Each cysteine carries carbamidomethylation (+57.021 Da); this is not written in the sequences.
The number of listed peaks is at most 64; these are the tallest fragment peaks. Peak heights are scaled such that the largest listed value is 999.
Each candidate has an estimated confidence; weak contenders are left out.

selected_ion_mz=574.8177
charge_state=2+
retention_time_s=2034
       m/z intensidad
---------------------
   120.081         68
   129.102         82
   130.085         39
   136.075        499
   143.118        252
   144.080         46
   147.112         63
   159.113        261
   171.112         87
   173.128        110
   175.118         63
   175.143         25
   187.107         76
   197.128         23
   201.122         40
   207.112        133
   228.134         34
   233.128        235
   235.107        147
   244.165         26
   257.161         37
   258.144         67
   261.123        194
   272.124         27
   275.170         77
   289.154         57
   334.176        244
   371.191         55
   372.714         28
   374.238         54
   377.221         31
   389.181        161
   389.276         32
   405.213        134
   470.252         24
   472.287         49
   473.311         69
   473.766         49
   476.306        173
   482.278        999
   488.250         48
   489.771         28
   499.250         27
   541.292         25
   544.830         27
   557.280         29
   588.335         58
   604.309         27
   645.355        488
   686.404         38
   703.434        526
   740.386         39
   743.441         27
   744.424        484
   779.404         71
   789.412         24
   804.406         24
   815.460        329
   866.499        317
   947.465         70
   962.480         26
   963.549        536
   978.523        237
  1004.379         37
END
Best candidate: GIYAVGDVVQK
Match confidence: near certain, 99%
Explained intensity: 41%
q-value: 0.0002
Peaks accounted for:
129.102 y1-H2O
130.085 y1-NH3
136.075 immonium Y
143.118 a2
147.112 y1
171.112 b2
228.134 int AVG
257.161 y2-H2O
258.144 y2-NH3
272.124 int VGD
275.170 y2
334.176 b3
371.191 int VGDV
372.714 y7(2+)
374.238 y3
405.213 b4
473.311 y4
489.771 y9(2+)
588.335 y5
645.355 y6
744.424 y7
815.460 y8
978.523 y9

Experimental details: The peptides result from digestion with trypsin. The fragmentation method was HCD, and the measurements were made on LTQ Orbitrap Elite.